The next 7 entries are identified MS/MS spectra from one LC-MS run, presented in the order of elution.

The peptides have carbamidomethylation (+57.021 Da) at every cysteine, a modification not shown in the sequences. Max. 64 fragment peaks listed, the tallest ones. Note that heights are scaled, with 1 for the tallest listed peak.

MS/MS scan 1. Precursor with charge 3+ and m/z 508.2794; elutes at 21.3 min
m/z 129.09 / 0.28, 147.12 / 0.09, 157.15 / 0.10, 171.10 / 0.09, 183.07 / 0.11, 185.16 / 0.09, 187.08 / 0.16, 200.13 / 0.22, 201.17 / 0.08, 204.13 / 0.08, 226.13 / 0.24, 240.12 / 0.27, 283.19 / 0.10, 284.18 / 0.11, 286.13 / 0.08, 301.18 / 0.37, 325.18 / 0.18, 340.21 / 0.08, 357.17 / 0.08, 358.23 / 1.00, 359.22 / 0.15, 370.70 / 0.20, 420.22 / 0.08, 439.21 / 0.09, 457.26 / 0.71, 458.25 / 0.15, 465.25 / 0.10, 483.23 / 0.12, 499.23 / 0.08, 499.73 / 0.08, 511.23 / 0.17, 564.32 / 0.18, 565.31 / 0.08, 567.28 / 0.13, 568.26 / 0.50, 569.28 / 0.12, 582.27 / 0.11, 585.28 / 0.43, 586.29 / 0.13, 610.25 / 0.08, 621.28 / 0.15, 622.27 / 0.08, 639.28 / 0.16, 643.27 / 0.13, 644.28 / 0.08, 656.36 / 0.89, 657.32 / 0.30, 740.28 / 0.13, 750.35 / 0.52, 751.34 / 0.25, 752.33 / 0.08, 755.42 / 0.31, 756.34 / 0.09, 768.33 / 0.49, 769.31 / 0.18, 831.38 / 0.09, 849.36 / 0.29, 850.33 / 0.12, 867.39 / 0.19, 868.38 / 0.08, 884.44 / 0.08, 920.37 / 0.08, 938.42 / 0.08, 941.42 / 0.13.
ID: EKPQVGEVAQVGPGK
Est. probability: 0.99
Theoretical neutral mass: 1521.8151 Da; Cleavages seen: 11 of 14; Residues whose order the peaks leave open: E1-Q4
Assignments:
y1-H2O	129.09
y1	147.12
y2-NH3	187.08
y2	204.13
b2-H2O	240.12
y3-H2O	283.19
y3-NH3	284.18
y3	301.18
y4-H2O	340.21
y4	358.23
y4 isotope	359.22
y5-H2O	439.21
y5	457.26
y5 isotope	458.25
b4-H2O or y14+++	465.25
b4	483.23
b5-H2O	564.32
y6-H2O	567.28
y6-NH3	568.26
y6-NH3 isotope	569.28
b5	582.27
y6	585.28
y6 isotope	586.29
b6-H2O	621.28
b6	639.28
y7	656.36
y7 isotope	657.32
b7-H2O	750.35
b7-H2O isotope	751.34
y8	755.42
y8 isotope	756.34
b7	768.33
b7 isotope	769.31
b8	867.39
b8 isotope	868.38
y9	884.44
b9-H2O	920.37
b9	938.42
y10	941.42

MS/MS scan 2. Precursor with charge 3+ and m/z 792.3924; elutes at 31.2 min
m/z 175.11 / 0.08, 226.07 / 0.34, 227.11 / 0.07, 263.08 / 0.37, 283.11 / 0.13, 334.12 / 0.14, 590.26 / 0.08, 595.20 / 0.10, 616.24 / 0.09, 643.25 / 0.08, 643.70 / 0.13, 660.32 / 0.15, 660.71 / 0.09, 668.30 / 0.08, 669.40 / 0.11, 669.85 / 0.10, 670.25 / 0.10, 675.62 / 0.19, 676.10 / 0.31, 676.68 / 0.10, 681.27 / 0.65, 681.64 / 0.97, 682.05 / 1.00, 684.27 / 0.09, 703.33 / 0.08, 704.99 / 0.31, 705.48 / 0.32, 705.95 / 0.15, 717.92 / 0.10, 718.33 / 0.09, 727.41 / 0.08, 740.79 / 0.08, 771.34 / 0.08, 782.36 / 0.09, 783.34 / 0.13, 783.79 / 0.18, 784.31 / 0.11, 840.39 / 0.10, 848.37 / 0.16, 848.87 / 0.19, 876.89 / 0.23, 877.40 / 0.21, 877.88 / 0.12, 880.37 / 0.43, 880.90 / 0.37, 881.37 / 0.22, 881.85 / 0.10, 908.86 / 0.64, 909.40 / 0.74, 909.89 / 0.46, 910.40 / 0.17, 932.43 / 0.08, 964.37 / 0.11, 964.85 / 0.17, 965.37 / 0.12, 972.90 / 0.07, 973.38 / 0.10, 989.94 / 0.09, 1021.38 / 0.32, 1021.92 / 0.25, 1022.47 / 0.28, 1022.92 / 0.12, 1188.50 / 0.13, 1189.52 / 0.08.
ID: FDAPQGPVEVM[+15.9949]PNHHLSQTVR
Est. probability: 0.99
Theoretical neutral mass: 2374.1488 Da; Cleavages seen: 13 of 20; Residues whose order the peaks leave open: F1-D2, P7-V8, P12-H14, S17-V20
Assignments:
y1	175.11
b2	263.08
b3	334.12
y5	590.26
y10++	595.20
b6	616.24
y11++	668.30
y18+++	681.64
y6	703.33
y19+++	705.48
y12++	717.92
y13++	782.36
y7	840.39
y15++	880.37
y16++	909.40
y17++	973.38
y18++	1021.38
y10	1188.50
y10 isotope	1189.52

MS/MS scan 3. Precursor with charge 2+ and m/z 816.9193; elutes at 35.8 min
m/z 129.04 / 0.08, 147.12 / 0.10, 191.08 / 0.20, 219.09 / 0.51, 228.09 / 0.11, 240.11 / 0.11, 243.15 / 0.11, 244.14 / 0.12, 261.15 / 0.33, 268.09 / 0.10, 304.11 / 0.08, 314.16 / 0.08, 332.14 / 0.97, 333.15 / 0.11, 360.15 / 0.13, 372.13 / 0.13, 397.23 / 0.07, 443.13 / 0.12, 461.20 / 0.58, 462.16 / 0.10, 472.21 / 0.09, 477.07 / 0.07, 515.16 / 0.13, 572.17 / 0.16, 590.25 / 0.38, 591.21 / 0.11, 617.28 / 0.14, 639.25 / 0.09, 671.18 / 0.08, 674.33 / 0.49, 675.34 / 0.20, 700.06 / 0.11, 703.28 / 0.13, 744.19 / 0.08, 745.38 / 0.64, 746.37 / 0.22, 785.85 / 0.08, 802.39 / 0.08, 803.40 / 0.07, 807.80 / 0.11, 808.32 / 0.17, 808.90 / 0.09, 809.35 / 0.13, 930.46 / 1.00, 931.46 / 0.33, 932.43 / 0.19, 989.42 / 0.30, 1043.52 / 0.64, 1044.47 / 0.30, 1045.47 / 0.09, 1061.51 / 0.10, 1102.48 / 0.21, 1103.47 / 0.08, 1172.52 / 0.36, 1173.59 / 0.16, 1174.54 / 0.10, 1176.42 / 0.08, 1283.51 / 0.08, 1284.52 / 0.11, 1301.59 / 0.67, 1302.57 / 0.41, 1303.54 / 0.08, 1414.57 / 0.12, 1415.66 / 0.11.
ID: M[+15.9949]AIEEINAAGGVTVGGK
Est. probability: 0.99
Theoretical neutral mass: 1631.8189 Da; Cleavages seen: 10 of 16; Residues whose order the peaks leave open: M1-A2, N7-A8, G11-T13
Assignments:
y1-H2O	129.04
y1	147.12
a2	191.08
b2	219.09
y3-H2O	243.15
y3-NH3	244.14
y3	261.15
a3	304.11
b3-H2O	314.16
b3	332.14
y4	360.15
b4-H2O	443.13
y5 or b4	461.20
b5-H2O	572.17
b5	590.25
b5 isotope	591.21
y7	617.28
y8	674.33
b6	703.28
y9	745.38
y9 isotope	746.37
prec-H2O++	807.80
y11	930.46
y11 isotope	931.46
y12	1043.52
y12 isotope	1044.47
y13 or b12	1172.52
y14-H2O	1283.51
y14-NH3	1284.52
y14	1301.59
y14 isotope	1302.57
y15	1414.57
y15 isotope	1415.66

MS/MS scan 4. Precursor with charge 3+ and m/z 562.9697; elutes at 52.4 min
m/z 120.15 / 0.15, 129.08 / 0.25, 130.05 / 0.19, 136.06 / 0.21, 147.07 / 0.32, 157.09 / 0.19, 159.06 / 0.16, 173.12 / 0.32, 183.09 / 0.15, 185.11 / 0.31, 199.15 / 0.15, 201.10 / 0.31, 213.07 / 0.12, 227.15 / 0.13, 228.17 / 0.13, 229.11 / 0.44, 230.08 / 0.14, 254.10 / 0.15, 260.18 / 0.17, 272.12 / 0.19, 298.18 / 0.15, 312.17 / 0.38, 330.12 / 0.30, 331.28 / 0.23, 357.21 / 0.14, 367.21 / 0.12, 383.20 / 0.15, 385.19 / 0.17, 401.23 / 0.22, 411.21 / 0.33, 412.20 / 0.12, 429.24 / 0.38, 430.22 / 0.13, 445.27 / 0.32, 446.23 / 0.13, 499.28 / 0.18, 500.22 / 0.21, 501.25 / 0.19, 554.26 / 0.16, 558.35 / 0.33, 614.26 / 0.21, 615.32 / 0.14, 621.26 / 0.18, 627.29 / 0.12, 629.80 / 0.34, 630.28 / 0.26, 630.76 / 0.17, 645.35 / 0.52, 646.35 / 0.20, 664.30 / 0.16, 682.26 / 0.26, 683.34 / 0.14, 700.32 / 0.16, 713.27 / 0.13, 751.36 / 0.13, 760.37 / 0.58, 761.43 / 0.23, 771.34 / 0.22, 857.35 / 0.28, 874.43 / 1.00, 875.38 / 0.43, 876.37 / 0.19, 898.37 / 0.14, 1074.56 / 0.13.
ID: IDTVPSSLNDSLNALK
Est. probability: 0.99
Theoretical neutral mass: 1685.8836 Da; Cleavages seen: 12 of 15; Residues whose order the peaks leave open: I1-D2, P5-S6, N13-A14
Assignments:
y1-H2O	129.08
y1	147.07
a2	201.10
b2	229.11
y2	260.18
b3-H2O	312.17
b3	330.12
a4	401.23
b4-H2O	411.21
b4-H2O isotope	412.20
b4	429.24
b4 isotope	430.22
y4	445.27
y5	558.35
y12++	629.80
y6	645.35
y6 isotope	646.35
b7	700.32
y7	760.37
y7 isotope	761.43
b15++	771.34
y8	874.43
y8 isotope	875.38
y10	1074.56

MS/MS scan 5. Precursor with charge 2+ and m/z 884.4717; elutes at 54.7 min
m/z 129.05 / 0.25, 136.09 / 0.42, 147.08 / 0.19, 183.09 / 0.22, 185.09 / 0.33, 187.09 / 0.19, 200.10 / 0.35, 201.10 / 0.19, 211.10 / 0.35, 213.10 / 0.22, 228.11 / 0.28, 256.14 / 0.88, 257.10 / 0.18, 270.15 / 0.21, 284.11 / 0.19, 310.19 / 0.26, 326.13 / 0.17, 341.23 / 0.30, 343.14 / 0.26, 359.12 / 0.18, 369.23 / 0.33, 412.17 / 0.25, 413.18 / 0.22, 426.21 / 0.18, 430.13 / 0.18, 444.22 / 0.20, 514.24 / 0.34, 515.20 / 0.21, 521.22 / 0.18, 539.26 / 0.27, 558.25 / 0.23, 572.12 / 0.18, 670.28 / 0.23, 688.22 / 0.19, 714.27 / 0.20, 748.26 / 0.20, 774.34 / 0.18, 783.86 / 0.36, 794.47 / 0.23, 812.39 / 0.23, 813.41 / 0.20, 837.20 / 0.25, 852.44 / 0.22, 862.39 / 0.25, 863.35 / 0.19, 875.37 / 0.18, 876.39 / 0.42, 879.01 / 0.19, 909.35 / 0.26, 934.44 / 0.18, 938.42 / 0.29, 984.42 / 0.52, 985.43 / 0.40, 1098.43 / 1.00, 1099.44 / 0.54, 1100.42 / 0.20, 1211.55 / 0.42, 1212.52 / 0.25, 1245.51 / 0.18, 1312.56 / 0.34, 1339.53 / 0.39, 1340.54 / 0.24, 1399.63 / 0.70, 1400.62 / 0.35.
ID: VGVISTINGDANIGFYK
Est. probability: 0.99
Theoretical neutral mass: 1766.9203 Da; Cleavages seen: 10 of 16; Residues whose order the peaks leave open: V1-V3, G9-D10, A11-I13, G14-F15
Assignments:
a2 or y1-H2O	129.05
immonium Y	136.09
y1	147.08
a3	228.11
b3	256.14
y2	310.19
a4	341.23
b4	369.23
y4	514.24
b6-H2O	539.26
b7	670.28
y7-H2O	794.47
y7	812.39
prec-H2O++	875.37
prec-NH3++	876.39
b10-H2O	938.42
y9	984.42
y9 isotope	985.43
y10	1098.43
y10 isotope	1099.44
y11	1211.55
y11 isotope	1212.52
y12	1312.56
y13	1399.63
y13 isotope	1400.62

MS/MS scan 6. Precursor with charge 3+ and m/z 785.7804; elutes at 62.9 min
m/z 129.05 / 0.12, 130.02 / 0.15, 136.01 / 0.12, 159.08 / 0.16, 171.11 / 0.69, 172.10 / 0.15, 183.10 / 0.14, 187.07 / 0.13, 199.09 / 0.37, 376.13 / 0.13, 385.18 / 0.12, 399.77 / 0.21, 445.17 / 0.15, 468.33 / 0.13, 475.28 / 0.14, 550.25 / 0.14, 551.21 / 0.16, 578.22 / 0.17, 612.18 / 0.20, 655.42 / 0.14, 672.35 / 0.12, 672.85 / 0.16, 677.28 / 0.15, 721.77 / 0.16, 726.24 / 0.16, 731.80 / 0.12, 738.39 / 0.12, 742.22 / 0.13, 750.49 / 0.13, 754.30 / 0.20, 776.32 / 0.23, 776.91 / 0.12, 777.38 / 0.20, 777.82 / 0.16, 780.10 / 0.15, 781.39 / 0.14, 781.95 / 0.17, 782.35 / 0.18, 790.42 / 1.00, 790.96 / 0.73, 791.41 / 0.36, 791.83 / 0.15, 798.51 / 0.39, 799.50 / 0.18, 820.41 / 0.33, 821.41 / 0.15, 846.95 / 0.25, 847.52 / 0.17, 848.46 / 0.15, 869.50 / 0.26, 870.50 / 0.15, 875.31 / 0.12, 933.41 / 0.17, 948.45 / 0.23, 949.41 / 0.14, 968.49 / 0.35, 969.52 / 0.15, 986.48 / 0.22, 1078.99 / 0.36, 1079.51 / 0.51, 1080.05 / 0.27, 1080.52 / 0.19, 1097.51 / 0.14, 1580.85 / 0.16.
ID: VVGEDYLPLGNTEVAPIISKIK
Est. probability: 0.99
Theoretical neutral mass: 2354.3097 Da; Cleavages seen: 10 of 21; Residues whose order the peaks leave open: G3-E4, D5-Y6, G10-T12, E13-V14, P16-I18, S19-K22
Assignments:
y1-H2O	129.05
y1-NH3	130.02
immonium Y	136.01
a2	171.11
b2	199.09
b4	385.18
y7++	399.77
y4	475.28
y14++	742.22
b7	776.32
y15-H2O++ or y7-NH3	781.39
y15++	790.42
y7	798.51
y7 isotope	799.50
y16++	846.95
y8	869.50
y8 isotope	870.50
y9 or b9-H2O	968.49
b9	986.48
y20++	1079.51
y10	1097.51

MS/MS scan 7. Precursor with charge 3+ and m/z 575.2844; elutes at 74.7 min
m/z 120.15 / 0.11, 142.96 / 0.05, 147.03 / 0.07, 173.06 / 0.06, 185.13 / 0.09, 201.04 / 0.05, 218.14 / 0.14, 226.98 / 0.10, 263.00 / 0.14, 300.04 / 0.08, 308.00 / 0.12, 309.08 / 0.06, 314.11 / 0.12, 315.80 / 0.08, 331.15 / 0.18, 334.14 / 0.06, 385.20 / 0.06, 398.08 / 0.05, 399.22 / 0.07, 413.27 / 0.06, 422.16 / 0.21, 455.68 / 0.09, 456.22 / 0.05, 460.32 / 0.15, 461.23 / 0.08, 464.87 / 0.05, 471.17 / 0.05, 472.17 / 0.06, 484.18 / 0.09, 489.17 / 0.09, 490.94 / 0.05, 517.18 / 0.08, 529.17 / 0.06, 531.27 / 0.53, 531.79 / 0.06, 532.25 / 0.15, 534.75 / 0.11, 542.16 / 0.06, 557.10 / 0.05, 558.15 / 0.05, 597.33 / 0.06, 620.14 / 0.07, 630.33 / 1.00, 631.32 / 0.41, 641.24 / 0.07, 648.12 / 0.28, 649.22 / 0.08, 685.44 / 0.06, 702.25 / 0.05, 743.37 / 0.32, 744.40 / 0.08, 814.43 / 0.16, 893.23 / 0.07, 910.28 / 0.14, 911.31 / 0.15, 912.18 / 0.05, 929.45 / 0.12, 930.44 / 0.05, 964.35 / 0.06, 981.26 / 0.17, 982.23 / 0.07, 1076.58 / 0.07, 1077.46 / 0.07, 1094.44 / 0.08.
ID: EATAAADIAIEHADPTK
Est. probability: 0.90
Theoretical neutral mass: 1722.8424 Da; Cleavages seen: 7 of 16; Residues whose order the peaks leave open: E1-A2, T3-D7, I10-H12, D14-T16
Assignments:
y1	147.03
b2	201.04
y4	460.32
y5	531.27
b12++	597.33
b7	630.33
b7 isotope	631.32
b8	743.37
b8 isotope	744.40
b9	814.43
y10-H2O	1076.58

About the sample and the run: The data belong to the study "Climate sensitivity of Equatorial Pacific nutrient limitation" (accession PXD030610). The sample: organism: marine plankton community; material: filtered near-surface seawater particles. Enzymatic digestion was performed using trypsin. Acquisition instrument: Orbitrap Fusion. Fragment m/z values are accurate only to about 0.5.